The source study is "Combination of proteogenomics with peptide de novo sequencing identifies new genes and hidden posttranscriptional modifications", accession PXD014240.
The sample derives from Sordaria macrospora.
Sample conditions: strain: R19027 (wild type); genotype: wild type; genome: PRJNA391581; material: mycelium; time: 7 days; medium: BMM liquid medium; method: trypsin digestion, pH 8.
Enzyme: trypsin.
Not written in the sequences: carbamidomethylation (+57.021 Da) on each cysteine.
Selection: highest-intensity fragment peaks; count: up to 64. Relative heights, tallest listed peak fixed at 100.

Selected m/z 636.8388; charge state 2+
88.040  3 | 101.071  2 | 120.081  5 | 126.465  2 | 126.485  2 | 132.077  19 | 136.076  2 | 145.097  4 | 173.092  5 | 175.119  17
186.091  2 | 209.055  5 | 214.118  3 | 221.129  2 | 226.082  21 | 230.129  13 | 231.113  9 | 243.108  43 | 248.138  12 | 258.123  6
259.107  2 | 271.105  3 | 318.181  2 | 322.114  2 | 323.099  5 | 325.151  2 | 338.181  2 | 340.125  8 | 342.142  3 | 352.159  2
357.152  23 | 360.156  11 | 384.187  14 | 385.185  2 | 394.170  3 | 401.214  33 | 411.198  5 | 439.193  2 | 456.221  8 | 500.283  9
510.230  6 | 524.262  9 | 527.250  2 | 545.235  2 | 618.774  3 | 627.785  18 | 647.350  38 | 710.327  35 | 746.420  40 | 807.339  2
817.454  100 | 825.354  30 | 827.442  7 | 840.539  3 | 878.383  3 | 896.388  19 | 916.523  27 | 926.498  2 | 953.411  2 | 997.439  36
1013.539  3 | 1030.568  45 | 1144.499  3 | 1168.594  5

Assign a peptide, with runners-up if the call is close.
NQNVAVFVPER
Conf.: 99%
Also possible: nothing close

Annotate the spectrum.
{"immonium Q": 101.071, "immonium F": 120.081, "y1": 175.119, "internal NV": 214.118, "b2-17": 226.082, "b2": 243.108, "internal AVF": 318.181, "b3-17": 340.125, "b3": 357.152, "y3-17": 384.187, "y3": 401.214, "b4-17": 439.193, "b4": 456.221, "y4": 500.283, "b5-17": 510.230, "y5": 647.350, "y6": 746.420, "y7": 817.454, "y8": 916.523, "y9-17": 1013.539, "y9": 1030.568}